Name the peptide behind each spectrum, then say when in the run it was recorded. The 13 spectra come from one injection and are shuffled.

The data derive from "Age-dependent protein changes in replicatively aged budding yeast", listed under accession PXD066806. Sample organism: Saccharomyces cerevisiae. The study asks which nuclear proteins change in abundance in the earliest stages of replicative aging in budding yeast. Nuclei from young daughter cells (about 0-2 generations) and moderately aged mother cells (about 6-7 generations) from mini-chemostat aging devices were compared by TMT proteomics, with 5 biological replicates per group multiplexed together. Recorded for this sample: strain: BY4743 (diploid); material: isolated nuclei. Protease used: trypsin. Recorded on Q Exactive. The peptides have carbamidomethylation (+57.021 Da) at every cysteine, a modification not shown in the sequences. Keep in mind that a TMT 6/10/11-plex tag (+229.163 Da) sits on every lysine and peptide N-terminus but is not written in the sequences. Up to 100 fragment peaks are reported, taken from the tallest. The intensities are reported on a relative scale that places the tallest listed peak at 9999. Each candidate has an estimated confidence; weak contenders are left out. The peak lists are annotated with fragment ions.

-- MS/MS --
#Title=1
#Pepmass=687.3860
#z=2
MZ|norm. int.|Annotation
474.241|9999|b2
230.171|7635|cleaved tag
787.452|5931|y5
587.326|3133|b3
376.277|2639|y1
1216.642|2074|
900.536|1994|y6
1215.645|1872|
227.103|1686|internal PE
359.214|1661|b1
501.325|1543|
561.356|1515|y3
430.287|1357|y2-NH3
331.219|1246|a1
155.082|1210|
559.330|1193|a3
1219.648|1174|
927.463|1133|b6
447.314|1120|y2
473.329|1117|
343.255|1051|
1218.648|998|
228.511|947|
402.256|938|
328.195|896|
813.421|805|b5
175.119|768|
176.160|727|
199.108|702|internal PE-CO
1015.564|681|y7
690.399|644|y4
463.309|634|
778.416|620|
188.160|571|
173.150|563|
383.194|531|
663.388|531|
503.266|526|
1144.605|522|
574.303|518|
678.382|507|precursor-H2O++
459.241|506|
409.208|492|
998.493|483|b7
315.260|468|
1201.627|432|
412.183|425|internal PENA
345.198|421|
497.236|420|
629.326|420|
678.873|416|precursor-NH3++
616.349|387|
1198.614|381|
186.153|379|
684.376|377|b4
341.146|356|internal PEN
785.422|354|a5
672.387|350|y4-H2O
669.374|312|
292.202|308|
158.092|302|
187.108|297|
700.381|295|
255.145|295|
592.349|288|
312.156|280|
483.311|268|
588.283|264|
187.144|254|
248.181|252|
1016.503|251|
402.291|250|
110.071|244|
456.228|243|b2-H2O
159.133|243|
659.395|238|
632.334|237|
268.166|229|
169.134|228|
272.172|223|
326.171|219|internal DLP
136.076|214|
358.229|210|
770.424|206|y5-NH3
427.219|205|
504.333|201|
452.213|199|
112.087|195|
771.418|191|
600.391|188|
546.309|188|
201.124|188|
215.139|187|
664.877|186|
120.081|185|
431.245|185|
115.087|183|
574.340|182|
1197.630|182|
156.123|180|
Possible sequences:
* EDLPENAK | 99%
Elution time: 59.9 minutes

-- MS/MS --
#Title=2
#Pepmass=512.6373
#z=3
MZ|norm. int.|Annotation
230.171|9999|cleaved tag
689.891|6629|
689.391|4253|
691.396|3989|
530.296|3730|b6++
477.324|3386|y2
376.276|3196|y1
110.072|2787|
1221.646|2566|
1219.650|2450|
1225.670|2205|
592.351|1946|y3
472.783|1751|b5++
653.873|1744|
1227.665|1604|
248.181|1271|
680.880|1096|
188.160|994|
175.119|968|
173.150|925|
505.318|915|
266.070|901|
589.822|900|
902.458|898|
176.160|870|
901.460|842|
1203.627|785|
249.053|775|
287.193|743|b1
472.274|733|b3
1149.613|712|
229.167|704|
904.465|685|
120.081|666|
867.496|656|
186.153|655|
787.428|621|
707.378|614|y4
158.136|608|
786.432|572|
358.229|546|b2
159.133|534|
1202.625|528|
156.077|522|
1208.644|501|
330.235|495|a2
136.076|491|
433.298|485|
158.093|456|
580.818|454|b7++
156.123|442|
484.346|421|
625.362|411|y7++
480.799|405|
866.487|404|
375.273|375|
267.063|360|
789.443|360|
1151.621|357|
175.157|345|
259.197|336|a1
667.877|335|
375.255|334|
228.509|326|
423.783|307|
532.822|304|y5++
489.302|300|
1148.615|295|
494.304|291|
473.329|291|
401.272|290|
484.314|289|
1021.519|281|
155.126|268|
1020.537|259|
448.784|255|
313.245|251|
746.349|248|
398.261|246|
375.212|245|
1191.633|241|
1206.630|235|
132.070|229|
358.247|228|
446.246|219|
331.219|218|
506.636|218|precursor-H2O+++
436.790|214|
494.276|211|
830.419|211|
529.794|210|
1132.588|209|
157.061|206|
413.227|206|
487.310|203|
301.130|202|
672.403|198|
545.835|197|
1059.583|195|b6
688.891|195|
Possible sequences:
* GANKDDTK | 99%
Elution time: 37.0 minutes

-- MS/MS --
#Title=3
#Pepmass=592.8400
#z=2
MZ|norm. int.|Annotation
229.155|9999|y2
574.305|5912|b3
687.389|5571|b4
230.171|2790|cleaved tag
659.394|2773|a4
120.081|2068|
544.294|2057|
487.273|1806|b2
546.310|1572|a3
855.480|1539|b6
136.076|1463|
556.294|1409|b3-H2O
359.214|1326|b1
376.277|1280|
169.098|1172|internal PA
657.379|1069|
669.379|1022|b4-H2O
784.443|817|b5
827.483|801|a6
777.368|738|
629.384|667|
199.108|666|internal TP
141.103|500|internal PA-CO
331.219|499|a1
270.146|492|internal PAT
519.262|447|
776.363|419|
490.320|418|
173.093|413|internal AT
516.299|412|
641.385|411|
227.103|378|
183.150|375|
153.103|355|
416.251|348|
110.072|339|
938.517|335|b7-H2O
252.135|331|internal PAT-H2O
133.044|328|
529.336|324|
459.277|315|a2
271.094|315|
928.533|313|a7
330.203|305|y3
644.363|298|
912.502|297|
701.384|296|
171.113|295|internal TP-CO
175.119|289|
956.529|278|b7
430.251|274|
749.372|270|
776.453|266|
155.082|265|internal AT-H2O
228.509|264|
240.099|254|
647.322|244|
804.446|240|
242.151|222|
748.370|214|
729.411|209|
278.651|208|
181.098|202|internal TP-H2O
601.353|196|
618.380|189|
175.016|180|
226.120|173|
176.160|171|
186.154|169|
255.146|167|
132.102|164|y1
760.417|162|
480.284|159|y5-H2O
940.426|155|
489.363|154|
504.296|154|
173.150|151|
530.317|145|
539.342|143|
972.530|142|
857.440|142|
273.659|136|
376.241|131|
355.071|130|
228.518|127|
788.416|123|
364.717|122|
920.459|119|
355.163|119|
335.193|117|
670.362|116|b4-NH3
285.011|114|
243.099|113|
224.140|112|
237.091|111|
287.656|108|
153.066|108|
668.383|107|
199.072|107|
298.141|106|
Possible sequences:
* EQSLPATPL | 99%
Elution time: 90.1 minutes

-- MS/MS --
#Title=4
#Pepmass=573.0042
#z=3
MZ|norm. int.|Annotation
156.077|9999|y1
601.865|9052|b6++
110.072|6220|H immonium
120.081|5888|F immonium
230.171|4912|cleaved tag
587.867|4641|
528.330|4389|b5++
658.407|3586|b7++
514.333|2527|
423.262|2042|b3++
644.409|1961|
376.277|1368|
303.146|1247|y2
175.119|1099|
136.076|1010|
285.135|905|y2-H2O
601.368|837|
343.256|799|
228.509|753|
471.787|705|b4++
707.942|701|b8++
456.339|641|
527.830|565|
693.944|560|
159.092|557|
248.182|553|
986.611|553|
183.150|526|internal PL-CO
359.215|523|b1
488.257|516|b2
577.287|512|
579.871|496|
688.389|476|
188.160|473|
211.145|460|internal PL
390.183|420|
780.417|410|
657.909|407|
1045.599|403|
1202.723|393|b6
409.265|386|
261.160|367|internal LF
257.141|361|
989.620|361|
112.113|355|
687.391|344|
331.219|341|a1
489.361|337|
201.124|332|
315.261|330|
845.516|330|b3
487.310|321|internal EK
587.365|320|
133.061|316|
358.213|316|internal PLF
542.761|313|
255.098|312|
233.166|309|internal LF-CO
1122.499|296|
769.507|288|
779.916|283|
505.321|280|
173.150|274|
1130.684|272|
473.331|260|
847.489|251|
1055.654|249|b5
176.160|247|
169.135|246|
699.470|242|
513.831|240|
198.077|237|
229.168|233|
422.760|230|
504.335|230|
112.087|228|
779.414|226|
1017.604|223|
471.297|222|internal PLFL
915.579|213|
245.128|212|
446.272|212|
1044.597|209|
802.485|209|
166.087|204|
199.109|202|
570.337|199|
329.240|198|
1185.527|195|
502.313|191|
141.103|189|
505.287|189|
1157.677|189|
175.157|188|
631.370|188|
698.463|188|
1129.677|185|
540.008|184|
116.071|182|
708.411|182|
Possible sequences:
* EEKPLFLVFH | 99%
Elution time: 125.1 minutes

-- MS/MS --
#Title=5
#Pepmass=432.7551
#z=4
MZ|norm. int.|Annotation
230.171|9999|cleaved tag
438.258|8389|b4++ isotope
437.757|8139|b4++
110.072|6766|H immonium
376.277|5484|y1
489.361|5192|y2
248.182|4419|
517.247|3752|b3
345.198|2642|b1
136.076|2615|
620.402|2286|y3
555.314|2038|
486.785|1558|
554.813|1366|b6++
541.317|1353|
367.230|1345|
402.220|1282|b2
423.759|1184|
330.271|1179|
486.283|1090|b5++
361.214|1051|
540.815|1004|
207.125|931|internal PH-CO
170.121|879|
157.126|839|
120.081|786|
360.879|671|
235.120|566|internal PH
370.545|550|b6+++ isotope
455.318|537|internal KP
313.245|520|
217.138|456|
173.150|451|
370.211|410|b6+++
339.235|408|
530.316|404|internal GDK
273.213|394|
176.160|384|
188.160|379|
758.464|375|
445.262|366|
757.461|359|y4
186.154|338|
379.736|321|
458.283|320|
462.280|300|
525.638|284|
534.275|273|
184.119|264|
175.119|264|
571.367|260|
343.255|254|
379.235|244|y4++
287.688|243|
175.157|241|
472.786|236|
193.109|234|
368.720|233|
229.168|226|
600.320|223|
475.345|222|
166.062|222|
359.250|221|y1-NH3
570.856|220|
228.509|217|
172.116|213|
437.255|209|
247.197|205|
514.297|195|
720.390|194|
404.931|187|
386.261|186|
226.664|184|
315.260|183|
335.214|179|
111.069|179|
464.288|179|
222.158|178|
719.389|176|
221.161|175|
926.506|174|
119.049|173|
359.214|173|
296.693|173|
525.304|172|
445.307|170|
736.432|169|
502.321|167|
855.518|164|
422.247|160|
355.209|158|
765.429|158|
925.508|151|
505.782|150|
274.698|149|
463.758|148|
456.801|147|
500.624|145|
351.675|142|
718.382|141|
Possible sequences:
* N(deam)GDKPHMLK | 99%
Elution time: 122.9 minutes

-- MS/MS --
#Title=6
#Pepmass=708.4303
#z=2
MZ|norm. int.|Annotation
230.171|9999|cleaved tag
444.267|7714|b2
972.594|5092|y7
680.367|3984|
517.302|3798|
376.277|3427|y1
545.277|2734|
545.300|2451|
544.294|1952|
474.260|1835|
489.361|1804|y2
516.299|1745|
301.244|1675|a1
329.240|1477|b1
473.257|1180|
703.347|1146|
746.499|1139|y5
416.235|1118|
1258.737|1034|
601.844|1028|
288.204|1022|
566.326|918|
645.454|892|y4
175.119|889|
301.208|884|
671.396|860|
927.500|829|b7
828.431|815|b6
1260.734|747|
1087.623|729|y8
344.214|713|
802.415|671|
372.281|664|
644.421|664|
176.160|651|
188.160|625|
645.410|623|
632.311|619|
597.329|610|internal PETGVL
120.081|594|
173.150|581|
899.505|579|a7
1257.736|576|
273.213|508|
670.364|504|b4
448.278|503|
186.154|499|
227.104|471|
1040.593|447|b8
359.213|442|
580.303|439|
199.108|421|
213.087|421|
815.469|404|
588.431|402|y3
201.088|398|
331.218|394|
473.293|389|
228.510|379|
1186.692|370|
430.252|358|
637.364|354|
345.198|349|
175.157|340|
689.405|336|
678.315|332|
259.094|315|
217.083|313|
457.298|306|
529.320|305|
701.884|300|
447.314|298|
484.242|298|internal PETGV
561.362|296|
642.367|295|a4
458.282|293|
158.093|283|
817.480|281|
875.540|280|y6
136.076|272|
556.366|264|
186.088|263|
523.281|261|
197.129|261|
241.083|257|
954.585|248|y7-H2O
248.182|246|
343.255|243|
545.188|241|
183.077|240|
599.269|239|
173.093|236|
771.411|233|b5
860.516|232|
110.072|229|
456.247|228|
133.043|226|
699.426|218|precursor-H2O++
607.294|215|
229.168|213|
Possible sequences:
* VDPETGVLK | 99%
Elution time: 78.8 minutes

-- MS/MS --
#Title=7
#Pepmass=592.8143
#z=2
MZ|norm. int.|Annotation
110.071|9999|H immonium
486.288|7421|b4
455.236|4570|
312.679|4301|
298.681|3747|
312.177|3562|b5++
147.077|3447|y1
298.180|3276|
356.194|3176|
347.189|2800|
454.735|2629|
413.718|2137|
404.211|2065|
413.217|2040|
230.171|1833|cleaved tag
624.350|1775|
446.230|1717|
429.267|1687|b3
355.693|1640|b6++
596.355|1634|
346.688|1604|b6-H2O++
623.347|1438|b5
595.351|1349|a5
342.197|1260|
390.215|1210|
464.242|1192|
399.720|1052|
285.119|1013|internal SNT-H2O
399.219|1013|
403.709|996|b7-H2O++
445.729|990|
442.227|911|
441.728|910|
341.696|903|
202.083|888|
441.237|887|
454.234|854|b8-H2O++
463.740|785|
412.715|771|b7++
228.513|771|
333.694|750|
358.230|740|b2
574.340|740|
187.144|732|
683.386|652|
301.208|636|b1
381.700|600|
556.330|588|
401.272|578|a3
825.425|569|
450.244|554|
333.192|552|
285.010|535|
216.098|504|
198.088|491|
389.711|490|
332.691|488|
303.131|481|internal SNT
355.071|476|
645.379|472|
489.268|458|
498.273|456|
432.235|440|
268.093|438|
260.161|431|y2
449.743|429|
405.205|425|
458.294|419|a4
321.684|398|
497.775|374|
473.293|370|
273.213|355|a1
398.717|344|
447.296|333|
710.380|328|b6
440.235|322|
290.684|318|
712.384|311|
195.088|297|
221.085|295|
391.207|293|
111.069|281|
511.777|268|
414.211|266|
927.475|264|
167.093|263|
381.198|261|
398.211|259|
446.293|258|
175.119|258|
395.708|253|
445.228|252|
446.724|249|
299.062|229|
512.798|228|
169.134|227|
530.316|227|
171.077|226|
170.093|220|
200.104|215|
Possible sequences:
* AGAGHSNTLQ | 99%
Elution time: 30.3 minutes

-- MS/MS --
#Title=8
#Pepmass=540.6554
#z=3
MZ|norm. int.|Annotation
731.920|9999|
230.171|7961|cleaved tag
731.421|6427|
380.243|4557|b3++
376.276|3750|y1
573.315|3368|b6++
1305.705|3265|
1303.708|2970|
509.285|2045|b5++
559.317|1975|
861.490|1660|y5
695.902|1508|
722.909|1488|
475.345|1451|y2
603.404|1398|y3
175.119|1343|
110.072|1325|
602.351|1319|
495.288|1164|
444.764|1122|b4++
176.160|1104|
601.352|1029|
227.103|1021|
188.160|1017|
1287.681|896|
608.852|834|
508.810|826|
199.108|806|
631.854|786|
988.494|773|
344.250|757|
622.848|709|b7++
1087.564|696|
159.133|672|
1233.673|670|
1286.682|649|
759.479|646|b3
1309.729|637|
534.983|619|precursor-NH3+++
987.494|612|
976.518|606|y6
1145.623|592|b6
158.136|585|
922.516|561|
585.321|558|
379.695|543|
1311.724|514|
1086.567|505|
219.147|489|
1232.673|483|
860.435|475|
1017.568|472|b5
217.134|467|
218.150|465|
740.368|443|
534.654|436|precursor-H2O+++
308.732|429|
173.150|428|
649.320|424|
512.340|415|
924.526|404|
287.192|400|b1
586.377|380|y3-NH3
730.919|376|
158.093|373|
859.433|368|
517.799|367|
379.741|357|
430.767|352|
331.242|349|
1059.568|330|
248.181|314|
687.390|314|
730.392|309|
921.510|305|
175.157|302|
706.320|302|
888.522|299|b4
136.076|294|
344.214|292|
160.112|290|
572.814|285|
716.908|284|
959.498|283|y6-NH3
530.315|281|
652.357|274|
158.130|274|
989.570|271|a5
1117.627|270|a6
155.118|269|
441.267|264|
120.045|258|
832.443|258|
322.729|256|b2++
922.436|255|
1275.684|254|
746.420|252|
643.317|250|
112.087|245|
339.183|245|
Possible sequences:
* GKDEEQVK | 99%
Elution time: 45.3 minutes

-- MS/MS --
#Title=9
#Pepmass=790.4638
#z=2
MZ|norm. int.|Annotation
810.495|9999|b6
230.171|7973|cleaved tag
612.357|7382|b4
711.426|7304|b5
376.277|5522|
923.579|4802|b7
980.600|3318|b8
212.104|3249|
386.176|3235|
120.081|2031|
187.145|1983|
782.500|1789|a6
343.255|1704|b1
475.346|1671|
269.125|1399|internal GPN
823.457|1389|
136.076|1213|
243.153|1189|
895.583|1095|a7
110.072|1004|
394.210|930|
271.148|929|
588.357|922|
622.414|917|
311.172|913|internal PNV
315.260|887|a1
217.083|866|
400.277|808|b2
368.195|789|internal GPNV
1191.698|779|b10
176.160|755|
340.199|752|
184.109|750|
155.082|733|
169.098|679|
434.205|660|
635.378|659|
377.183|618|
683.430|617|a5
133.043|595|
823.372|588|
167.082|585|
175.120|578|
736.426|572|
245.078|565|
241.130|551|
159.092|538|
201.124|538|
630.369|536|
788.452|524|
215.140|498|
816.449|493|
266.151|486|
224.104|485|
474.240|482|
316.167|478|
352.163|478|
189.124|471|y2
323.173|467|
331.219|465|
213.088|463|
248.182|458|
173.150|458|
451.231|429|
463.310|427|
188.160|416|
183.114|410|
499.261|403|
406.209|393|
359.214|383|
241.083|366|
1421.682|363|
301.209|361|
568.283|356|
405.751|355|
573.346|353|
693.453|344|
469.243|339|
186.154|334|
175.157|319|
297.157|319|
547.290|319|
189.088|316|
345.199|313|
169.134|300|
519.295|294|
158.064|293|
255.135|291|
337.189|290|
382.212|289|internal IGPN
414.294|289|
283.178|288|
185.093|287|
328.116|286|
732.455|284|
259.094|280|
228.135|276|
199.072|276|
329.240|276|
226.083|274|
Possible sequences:
* IGPDVVIGPNVTIG | 99%
Elution time: 119.4 minutes

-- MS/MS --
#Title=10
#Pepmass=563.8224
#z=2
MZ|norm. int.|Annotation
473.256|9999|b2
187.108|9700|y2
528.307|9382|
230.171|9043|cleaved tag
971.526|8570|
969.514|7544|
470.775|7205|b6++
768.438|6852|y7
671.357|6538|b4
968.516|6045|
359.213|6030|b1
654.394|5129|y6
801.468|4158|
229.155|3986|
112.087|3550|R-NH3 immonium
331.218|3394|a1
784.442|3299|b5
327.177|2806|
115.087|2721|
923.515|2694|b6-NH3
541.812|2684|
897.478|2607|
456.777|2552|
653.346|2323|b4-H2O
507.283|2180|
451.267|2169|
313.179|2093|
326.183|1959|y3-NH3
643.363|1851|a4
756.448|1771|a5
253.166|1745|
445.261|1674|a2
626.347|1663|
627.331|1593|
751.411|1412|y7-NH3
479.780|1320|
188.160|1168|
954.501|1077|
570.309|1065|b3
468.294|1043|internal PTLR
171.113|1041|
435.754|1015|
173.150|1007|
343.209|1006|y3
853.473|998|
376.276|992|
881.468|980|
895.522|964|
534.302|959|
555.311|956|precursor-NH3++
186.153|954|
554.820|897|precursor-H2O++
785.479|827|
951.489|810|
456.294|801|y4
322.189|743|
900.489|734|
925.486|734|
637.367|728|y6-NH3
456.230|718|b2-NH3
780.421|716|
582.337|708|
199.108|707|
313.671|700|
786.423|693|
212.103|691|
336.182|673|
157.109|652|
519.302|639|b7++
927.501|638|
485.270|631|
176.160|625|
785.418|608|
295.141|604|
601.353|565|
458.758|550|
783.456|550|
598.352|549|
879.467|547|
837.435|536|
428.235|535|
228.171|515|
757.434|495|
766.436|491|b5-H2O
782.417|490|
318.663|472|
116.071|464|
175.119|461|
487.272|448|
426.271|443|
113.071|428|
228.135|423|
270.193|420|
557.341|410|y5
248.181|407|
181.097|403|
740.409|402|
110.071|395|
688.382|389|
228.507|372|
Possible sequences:
* ENPTLRPA | 99%
Elution time: 47.4 minutes

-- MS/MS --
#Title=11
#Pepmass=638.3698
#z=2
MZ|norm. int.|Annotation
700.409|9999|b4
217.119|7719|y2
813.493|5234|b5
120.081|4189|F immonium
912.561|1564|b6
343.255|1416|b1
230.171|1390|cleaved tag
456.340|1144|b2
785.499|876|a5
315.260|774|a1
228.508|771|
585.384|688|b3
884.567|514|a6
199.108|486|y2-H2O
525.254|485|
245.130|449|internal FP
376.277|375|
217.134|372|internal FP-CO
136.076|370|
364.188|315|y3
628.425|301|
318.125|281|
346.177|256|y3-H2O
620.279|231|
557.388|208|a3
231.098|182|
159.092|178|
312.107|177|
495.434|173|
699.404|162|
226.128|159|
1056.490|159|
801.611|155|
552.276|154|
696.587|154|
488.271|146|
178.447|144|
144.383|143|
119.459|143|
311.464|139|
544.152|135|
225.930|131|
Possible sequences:
* ILEDLVFPT | 99%
Elution time: 128.2 minutes

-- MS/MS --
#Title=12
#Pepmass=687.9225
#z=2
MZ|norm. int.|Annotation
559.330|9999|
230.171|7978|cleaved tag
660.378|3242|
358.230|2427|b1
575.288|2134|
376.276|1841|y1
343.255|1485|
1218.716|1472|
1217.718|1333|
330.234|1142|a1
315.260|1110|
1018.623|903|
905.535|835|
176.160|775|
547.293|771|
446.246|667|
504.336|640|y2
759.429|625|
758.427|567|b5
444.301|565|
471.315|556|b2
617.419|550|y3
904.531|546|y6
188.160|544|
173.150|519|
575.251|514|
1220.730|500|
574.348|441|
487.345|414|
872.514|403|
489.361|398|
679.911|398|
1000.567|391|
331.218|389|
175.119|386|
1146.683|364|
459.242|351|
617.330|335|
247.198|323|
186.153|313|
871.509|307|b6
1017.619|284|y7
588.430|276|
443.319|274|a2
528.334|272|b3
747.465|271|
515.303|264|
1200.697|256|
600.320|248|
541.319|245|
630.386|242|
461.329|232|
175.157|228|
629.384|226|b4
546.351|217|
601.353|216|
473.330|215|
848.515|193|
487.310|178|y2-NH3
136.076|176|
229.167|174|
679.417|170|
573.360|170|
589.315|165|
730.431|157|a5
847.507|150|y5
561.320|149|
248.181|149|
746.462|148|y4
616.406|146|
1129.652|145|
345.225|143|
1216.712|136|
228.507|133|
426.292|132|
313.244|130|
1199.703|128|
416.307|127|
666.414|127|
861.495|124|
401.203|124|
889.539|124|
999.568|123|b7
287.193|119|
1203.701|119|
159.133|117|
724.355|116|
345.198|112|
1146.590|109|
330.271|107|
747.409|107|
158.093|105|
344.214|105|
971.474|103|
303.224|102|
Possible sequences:
* QIGTELQK | 99%
Elution time: 70.5 minutes

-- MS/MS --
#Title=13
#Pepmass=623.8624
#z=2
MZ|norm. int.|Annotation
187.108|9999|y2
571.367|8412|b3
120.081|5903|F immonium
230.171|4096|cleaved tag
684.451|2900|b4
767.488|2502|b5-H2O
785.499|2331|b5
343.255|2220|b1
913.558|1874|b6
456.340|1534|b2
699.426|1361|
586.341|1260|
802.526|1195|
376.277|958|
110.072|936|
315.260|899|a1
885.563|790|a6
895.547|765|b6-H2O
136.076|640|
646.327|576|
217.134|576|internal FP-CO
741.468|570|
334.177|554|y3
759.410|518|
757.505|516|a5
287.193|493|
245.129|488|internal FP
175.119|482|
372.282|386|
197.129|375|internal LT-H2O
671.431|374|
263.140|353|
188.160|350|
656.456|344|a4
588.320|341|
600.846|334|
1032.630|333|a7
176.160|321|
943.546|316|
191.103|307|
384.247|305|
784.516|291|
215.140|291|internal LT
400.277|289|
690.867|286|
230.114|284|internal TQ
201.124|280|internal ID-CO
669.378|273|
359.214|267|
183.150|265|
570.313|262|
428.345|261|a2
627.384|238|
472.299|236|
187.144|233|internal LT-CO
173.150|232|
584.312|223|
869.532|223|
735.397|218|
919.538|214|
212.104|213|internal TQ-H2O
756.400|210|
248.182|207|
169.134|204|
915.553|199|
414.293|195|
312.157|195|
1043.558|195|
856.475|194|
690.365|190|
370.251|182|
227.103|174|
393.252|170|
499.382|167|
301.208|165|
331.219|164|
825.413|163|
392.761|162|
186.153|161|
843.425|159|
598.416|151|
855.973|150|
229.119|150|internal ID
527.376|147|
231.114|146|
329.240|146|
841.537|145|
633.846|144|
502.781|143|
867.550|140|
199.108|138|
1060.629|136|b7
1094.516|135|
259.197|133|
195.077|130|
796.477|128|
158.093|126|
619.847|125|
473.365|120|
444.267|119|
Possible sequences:
* LIDLTQFPA | 99%
Elution time: 125.1 minutes